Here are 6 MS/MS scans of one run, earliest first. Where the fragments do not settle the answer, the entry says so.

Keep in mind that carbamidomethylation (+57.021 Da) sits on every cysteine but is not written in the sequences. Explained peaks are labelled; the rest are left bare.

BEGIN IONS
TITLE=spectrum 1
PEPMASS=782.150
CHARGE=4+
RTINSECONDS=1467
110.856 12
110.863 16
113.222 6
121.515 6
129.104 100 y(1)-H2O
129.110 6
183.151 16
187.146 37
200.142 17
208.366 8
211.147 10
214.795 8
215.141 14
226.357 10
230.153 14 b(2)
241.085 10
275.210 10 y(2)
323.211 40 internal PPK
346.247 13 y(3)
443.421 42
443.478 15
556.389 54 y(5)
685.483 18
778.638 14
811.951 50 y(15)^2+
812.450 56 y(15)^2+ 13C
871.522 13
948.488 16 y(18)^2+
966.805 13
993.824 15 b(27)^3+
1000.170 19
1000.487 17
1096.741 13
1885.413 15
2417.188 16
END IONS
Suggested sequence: KTLEENKEEEGSEPPKAETQEGEPIAKK, 90%
Molecular formula: C132H217N35O52
Theoretical neutral mass: 3124.5412 Da
Species: Homo sapiens

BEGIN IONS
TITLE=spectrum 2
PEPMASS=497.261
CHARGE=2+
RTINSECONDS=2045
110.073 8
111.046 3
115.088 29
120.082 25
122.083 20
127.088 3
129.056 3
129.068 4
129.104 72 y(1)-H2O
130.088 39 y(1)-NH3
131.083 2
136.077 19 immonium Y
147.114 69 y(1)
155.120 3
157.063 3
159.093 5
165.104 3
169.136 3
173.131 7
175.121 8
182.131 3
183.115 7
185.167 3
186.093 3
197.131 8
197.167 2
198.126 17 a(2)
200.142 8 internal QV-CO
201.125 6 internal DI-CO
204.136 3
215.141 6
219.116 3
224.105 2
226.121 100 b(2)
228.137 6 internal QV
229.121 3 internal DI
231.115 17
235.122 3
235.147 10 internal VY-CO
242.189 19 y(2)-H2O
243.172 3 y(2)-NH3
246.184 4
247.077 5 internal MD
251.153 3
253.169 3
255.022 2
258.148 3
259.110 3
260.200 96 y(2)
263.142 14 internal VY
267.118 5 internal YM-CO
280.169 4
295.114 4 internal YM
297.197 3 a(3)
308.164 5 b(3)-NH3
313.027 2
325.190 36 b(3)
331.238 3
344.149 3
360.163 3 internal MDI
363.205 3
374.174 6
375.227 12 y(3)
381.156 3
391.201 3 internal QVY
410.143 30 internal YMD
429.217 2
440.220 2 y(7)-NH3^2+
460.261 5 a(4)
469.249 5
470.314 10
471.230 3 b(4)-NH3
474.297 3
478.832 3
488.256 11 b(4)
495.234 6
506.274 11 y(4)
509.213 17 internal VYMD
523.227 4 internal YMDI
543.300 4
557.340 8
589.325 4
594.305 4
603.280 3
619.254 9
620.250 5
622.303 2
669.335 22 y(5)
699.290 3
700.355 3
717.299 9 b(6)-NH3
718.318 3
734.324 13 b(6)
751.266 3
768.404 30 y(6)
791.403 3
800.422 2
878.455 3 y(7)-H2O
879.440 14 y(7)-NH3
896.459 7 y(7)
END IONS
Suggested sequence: PQVYMDIK, 99%
Molecular formula: C45H72N10O13S
Theoretical neutral mass: 992.5001 Da
Species: Homo sapiens

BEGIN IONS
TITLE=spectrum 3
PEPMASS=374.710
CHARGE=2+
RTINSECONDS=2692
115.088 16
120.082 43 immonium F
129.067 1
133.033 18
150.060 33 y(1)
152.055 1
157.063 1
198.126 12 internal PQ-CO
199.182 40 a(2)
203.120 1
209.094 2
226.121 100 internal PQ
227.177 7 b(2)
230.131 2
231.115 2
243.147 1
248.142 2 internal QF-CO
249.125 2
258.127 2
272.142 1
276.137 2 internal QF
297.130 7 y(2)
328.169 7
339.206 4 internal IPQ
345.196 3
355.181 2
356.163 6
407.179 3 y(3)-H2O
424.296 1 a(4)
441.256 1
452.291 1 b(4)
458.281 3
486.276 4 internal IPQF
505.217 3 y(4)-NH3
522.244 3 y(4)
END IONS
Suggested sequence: IIPQFM, 65%

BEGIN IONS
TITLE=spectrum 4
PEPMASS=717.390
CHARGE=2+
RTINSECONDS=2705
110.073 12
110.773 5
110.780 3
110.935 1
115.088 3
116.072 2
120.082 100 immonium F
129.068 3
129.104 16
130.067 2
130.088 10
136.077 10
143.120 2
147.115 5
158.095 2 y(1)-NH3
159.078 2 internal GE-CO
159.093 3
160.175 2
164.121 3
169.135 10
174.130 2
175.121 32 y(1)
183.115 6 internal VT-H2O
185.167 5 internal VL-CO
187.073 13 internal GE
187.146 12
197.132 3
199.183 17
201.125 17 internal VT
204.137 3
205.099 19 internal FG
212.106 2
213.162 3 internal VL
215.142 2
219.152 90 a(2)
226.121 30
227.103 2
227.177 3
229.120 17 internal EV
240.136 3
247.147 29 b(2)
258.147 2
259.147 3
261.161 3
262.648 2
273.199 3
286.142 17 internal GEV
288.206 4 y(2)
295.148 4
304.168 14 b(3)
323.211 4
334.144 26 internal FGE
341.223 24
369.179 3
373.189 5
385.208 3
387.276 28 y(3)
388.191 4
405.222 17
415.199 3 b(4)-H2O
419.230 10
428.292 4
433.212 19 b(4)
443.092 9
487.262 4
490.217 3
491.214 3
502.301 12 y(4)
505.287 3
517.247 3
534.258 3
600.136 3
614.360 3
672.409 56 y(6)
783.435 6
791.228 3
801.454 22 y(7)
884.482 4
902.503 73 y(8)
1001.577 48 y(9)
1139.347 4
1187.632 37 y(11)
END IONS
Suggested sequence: VFGEVTEGLDVLR, 99%
Molecular formula: C64H104N16O21
Theoretical neutral mass: 1432.7562 Da
Species: Homo sapiens

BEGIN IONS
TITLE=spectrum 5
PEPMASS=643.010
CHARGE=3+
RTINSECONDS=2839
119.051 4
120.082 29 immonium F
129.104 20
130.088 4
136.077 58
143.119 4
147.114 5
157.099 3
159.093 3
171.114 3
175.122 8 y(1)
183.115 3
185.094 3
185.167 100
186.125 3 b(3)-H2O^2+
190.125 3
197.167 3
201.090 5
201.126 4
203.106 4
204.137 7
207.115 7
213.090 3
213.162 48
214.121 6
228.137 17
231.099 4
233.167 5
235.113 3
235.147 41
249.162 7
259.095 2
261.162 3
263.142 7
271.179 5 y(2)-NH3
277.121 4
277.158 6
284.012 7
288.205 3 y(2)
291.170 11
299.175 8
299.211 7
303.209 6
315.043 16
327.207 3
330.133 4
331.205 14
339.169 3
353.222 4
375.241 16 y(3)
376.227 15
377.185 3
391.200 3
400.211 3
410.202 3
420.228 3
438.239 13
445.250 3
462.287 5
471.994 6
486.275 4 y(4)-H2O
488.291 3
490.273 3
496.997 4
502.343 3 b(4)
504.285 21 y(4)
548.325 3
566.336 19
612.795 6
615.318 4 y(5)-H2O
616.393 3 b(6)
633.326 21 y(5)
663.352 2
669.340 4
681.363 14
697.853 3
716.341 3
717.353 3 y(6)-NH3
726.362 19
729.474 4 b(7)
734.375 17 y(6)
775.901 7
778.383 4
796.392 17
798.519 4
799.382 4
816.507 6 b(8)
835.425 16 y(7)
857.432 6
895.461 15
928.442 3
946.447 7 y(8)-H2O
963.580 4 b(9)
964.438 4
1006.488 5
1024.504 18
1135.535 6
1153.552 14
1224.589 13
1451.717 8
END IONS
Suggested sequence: KLFIGGLSFETTEESLR, 90%
Molecular formula: C87H139N21O28
Theoretical neutral mass: 1926.0098 Da

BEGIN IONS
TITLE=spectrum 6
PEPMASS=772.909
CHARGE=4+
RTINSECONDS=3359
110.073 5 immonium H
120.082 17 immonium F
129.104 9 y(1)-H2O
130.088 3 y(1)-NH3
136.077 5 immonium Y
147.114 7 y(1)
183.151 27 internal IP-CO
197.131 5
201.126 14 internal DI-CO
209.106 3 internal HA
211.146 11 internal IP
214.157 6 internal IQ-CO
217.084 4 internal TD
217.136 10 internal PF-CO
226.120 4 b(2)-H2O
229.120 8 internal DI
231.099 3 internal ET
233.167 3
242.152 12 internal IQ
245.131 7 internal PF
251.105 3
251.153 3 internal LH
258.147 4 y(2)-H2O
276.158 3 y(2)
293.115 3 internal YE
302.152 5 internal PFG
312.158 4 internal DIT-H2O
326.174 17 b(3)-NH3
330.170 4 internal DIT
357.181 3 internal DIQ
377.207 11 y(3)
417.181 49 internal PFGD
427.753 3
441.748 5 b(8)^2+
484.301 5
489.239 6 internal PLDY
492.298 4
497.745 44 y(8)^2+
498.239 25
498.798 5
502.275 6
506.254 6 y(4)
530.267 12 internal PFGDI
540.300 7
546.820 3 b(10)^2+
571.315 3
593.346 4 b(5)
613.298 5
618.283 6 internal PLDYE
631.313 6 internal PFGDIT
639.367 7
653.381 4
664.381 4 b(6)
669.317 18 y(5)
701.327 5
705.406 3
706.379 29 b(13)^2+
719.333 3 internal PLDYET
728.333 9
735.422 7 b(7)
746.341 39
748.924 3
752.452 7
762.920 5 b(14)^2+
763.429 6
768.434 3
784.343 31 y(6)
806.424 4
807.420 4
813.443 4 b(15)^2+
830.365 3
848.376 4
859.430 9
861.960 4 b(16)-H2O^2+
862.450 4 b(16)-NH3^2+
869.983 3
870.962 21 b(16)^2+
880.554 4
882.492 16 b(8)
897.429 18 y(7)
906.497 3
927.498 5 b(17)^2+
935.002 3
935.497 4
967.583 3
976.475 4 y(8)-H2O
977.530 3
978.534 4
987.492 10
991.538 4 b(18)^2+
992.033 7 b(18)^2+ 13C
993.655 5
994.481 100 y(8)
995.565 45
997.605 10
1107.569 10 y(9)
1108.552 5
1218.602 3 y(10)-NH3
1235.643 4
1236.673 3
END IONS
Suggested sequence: DKVLHAAFIPFGDITDIQIPLDYETEK, 99%
Molecular formula: C143H218N32O44
Theoretical neutral mass: 3087.5805 Da
Species: Homo sapiens

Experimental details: The sample derives from Homo sapiens. Fragmentation method: HCD.